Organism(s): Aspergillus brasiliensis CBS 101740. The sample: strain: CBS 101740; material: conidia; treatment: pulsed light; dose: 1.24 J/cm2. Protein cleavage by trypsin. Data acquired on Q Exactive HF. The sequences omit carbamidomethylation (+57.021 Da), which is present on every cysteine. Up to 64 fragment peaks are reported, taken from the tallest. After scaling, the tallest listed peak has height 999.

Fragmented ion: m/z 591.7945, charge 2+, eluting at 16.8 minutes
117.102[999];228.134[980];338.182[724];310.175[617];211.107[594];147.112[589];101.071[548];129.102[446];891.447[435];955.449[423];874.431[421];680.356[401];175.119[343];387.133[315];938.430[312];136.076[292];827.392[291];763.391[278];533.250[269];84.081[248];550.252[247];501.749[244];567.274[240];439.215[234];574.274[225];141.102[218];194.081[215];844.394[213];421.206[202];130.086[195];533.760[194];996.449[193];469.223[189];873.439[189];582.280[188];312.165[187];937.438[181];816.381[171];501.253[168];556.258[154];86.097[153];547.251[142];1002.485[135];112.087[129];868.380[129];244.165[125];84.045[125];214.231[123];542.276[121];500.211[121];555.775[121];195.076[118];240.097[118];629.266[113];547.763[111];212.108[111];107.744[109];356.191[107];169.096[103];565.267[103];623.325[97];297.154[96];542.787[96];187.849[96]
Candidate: VQQM(ox)LQEYK
How sure: 0.99
Lower-ranked matches: none found
PTMs: oxidation on M4
Chemical formula: C51H83N13O17S
Theoretical neutral mass: 1181.5751 Da
Precursor mass error: -0.5 ppm
Intensity explained: 58%
Backbone bonds with an ion: 7 of 8
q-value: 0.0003
Source protein: ATP synthase subunit beta (ASPBRDRAFT_228390, A0A1L9UZR1)
Location: 411-419
Protein's organism: Aspergillus brasiliensis
Matched peaks: E-H2O immonium 84.045, K-NH3 immonium 84.081, L/I immonium 86.097, Q immonium 101.071, y1-H2O 129.102, y1-NH3 130.086, Y immonium 136.076, y1 147.112, b2-NH3 211.107, b2-NH3 isotope 212.108, b2 228.134, y2 310.175, b3-H2O 338.182, b3 356.191, y3-H2O 421.206, y3 439.215, y7-H2O^2+ 469.223, y8-H2O^2+ 533.250, y4-NH3 550.252, y4 567.274, y5 680.356, y6-CH4SO 763.391, y6 827.392, y7-CH4SO 891.447, y7-H2O 937.438, y7-NH3 938.430, y7 955.449